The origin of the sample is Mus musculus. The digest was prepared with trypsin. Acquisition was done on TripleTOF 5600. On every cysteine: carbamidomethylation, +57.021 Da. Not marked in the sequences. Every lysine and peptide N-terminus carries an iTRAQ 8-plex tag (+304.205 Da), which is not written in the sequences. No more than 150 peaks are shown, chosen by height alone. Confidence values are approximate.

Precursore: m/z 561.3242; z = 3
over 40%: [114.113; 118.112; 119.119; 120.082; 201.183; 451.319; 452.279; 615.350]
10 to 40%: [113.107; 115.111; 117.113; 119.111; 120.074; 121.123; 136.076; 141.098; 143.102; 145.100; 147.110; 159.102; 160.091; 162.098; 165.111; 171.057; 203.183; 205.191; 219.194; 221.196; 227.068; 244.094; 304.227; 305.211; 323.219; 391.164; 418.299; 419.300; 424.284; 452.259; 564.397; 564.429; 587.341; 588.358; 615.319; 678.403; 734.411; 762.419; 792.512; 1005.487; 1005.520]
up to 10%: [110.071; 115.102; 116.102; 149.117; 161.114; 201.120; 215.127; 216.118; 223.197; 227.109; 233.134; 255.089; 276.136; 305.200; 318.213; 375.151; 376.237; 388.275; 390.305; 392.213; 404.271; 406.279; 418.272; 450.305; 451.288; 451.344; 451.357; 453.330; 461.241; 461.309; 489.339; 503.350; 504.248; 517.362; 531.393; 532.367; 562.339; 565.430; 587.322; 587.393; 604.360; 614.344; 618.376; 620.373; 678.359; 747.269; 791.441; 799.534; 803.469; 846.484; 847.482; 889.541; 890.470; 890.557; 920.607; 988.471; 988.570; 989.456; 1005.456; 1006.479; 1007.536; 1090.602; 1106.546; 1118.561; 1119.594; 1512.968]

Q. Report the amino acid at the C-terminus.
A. It is lysine (K).

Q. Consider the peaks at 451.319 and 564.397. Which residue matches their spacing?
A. Here the gap is 113.078, a match for leucine or isoleucine (L/I) with its residue mass of 113.084.

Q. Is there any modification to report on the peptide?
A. No, nothing to report.

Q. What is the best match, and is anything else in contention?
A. FYFQDLIK [almost certain]

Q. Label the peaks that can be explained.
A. 113.11 (tag reporter) | 114.11 (tag reporter) | 115.10 (tag reporter) | 115.11 (tag reporter) | 116.10 (tag reporter) | 117.11 (tag reporter) | 118.11 (tag reporter) | 119.11 (tag reporter) | 119.12 (tag reporter) | 136.08 (Imm-Y) | 305.21 (intact tag) | 391.16 (int FQD) | 424.28 (a_1) | 451.32 (y_1) | 452.28 (b_1) | 504.25 (int FQDL) | 564.40 (y_2) | 587.34 (a_2) | 615.35 (b_2) | 734.41 (a_3) | 762.42 (b_3) | 792.51 (y_4) | 890.47 (b_4) | 988.47 (b_5-NH3) | 1005.49 (b_5) | 1118.56 (b_6)

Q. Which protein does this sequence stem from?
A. Calcium/calmodulin-dependent protein kinase kinase 2 (Camkk2, Q8C078), residues 291 to 298.